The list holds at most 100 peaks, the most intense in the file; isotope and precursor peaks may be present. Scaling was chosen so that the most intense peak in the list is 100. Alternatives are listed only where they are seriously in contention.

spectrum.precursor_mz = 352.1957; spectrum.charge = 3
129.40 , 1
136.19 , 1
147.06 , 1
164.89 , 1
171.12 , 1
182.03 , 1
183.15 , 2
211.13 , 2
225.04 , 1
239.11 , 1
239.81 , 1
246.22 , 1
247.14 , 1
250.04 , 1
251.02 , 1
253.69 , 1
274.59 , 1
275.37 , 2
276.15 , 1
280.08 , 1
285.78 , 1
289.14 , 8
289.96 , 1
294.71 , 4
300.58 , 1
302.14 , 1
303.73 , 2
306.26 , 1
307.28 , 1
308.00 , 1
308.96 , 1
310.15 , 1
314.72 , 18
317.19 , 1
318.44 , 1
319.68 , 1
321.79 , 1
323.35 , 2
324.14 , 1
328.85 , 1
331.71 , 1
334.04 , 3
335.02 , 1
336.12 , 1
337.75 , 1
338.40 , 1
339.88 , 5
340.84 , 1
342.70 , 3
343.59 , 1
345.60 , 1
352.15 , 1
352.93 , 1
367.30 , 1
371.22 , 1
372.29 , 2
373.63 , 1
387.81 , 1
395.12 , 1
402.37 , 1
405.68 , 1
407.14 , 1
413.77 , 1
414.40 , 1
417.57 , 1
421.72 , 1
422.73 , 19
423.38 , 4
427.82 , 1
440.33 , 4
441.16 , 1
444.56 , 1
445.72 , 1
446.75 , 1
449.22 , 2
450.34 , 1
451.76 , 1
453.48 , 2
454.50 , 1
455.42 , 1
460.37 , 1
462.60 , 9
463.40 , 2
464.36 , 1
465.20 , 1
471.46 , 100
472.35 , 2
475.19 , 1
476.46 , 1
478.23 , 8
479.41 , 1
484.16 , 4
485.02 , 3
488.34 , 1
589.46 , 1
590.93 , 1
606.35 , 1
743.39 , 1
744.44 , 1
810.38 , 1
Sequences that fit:
  LPTHQPSFK, confident, 99%
Elemental formula: C49H75N13O13; Theoretical neutral mass: 1053.5607 Da; Precursor error: +4.3 ppm; Matched intensity: 65%; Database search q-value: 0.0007; Neutral mass: 1053.565 Da; Order not fixed by the main ion series: T3-H4, P6-K9
Fragment ions: 183.15 a2, 289.14 b5 2+, 294.71 y5-H2O 2+, 314.72 y8 3+, 422.73 y7 2+, 449.22 b4, 450.34 b4 M+1, 462.60 y8-H2O 2+ or y8-NH3 2+, 471.46 y8 2+, 478.23 y4, 479.41 y4 M+1

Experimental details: The sample derives from Trypanosoma brucei. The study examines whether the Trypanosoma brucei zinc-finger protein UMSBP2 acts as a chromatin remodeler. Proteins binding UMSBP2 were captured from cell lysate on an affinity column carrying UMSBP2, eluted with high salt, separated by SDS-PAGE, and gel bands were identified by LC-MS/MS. Conditions of this sample: material: cell lysate; treatment: affinity pull-down with TbUMSBP2 bait; extract: high-salt eluate, SDS-PAGE gel band, tryptic digest. The protein sample was treated with trypsin for digestion. Data were collected with CID fragmentation on LTQ Orbitrap. Low-resolution MS/MS; allow 0.5 m/z on fragment masses.